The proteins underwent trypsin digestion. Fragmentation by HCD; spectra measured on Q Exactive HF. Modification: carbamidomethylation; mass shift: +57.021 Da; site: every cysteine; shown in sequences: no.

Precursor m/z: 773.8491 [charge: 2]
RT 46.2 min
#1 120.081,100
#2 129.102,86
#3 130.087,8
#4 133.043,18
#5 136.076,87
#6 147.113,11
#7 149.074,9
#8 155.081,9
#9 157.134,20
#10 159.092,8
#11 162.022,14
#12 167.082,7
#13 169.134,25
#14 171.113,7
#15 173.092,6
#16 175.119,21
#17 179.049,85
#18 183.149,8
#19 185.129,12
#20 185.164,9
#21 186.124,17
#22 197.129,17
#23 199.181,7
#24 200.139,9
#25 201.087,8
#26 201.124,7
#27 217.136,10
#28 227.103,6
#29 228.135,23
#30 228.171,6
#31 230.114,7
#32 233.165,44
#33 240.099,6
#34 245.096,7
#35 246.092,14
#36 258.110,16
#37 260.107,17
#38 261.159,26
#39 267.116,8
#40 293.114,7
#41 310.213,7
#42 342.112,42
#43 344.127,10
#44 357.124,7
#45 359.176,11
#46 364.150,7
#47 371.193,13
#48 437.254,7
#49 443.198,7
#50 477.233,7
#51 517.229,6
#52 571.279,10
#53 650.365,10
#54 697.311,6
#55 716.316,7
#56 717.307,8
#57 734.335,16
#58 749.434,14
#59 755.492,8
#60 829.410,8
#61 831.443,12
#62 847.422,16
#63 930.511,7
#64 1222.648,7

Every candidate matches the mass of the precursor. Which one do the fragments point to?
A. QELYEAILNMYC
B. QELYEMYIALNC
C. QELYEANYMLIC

QELYEAILNMYC, candidate A.

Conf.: 99%
Peak annotations:
- 133.043: immonium C(cam)
- 136.076: immonium Y
- 179.049: y1
- 230.114: a2
- 240.099: b2-H2O
- 258.110: b2
- 342.112: y2
- 359.176: internal LNM
- 364.150: internal YEA
- 371.193: b3
- 477.233: internal LYEA
- 517.229: b4-NH3
- 717.307: b6-NH3
- 734.335: b6
- 829.410: b7-H2O
- 847.422: b7